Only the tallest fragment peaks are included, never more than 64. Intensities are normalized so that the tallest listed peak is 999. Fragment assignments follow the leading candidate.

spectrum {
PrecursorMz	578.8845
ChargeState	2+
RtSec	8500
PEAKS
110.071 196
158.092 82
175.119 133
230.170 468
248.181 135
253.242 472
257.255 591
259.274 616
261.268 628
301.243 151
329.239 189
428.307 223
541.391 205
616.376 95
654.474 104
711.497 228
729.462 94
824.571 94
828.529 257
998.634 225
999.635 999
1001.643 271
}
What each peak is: [(175.119, "y1"), (616.376, "y6"), (729.462, "y7"), (828.529, "y8"), (329.239, "b1"), (428.307, "b2"), (541.391, "b3"), (654.474, "b4"), (711.497, "b5"), (158.092, "y1-NH3"), (301.243, "a1"), (230.170, "tag ion")]
Match: (tmt)-VVILGLTGR
Reliability: 99%
Modified residues: a TMT 6/10/11-plex tag on the N-terminus
Molecular formula: C50[13C]4H98N13[15N]O13
Calculated monoisotopic mass: 1155.7542 Da
Bond coverage: 6 of 8
Protein match: Glutamate synthase (NADPH/NADH) (MGAL_10B036620, A0A8B6CAD4)
Residues: 85-93
Species: Mytilus galloprovincialis
Measured neutral mass: 1155.754 Da
Residues whose order the peaks leave open: L6-G8

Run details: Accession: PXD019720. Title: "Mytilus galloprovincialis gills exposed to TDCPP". The sample material stems from Mytilus galloprovincialis. The sample: run type: fraction series; material: gills; mixed conditions: control, solvent control (acetone) and TDCPP 10 µg/L at 7 and 28 days; extract: high pH reversed-phase peptide fraction; fraction: fraction 8. Digest: trypsin. MS instrument: LTQ Orbitrap Elite.